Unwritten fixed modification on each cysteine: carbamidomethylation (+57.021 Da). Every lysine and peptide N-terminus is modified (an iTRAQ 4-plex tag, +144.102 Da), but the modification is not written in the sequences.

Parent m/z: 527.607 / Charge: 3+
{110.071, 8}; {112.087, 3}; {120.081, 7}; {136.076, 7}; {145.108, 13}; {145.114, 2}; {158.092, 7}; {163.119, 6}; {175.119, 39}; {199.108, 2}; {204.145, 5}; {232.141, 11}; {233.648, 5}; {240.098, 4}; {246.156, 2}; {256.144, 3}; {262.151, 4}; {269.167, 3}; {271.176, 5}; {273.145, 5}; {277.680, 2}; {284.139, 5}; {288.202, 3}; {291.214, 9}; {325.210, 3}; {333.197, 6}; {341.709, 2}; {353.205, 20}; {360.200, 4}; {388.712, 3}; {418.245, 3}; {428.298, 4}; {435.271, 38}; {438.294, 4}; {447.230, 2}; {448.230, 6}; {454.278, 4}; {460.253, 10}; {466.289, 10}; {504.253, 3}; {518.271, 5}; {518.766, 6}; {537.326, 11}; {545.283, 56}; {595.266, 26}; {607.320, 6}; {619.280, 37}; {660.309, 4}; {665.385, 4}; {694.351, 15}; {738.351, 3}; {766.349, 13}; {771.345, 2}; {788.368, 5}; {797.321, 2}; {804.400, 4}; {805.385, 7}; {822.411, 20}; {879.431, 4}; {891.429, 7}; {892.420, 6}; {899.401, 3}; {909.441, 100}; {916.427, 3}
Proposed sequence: AHLAQQQDPWSR
Match confidence: 99%
Mods: only the fixed ones; Chemical formula: C66[13C]3H105N22[15N]O20; Bond coverage: 10 of 11; Protein: Cilia- and flagella-associated protein 276 (Cfap276, Q9DAD0); Protein's organism: Mus musculus; Stretches of unproven order: A1-H2
Peaks accounted for:
  110.071 imm(H)
  112.087 imm(R-NH3)
  145.108 intact tag
  158.092 y1-NH3
  175.119 y1
  233.648 b3 2+
  262.151 y2
  269.167 b4 2+
  273.145 y4 2+
  325.210 a2
  333.197 b5 2+
  353.205 b2
  388.712 b6-NH3 2+
  438.294 a3
  448.230 y3
  466.289 b3
  518.766 b8 2+
  537.326 b4
  545.283 y4
  660.309 y5
  665.385 b5
  771.345 y6-NH3
  788.368 y6
  899.401 y7-NH3
  916.427 y7

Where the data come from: The sample was obtained from Mus musculus. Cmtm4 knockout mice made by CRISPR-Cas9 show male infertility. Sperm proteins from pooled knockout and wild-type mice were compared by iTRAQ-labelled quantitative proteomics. Sample details: material: sperm; itraq mix: Cmtm4 knockout and wild type. Protease for the digest: trypsin. Spectrometer: Q Exactive.